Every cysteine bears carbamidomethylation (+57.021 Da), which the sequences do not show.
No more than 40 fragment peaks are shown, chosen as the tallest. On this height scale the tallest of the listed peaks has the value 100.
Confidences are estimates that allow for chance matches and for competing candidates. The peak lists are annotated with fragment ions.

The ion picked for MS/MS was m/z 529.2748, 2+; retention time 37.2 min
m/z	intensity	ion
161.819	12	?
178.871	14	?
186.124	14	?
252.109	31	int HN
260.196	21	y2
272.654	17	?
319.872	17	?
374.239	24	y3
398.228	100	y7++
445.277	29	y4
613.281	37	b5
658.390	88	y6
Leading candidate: FDHNVANLK
Est. probability: 99%
Modified residues: none; Calculated mass: 1056.5352 Da; Matched intensity: 82%; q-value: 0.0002; Neutral mass: 1056.535 Da; Specificity: one end was not made by the enzyme; Order taken from the database: F1-D2, N4-V5, L8-K9

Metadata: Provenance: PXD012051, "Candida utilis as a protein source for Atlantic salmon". The sample comes from Salmo salar. Digestion: trypsin. Spectra from Q Exactive.